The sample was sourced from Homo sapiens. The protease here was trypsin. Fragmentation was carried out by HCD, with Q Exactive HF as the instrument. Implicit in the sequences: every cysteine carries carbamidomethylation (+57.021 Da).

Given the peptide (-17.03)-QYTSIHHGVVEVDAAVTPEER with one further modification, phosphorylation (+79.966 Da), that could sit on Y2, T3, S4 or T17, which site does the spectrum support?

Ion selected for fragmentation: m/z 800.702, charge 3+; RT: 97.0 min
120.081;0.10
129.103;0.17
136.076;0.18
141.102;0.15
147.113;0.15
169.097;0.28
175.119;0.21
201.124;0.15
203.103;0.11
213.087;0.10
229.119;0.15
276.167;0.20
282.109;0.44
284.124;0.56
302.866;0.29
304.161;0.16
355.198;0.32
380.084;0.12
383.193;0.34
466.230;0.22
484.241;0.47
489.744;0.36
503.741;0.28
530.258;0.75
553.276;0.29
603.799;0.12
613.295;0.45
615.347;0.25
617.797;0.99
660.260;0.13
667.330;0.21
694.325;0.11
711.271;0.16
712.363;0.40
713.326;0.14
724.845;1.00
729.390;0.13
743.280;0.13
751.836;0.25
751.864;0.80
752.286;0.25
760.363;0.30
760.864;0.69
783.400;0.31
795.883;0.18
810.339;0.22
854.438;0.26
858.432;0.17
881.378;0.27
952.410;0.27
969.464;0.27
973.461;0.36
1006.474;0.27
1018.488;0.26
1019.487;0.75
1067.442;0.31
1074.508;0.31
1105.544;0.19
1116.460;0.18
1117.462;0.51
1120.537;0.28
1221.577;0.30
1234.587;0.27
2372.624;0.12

Supporting ion data: b11^2 at 617.797, b13^2 at 724.845 and y9 at 1067.442. Fit: T17, not S4. The fragment evidence, b11^2 at 617.797, b13^2 at 724.845 and y9 at 1067.442, agrees with T17 but not with T3. The observation of b11^2 at 617.797, b13^2 at 724.845 and y9 at 1067.442 is consistent with T17 and inconsistent with Y2. T17 bears the modification, and the peptide is (-17.03)-QYTSIHHGVVEVDAAVT(+79.97)PEER.

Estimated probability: 99%
Peak labels:
136.076  imm(Y)
175.119  y1
201.124  int. SI
229.119  int. VE
304.161  y2
503.741  b9^2
530.258  y4
553.276  b10^2
613.295  y5-H3PO4
617.797  b11^2
667.330  b12^2
711.271  y5
712.363  y6-H3PO4
713.326  b6
724.845  b13^2
760.363  b14^2
783.400  y7-H3PO4
795.883  b15^2
810.339  y6
854.438  y8-H3PO4
881.378  y7
952.410  y8
969.464  y17^2
1006.474  b9
1067.442  y9
1105.544  b10
1234.587  b11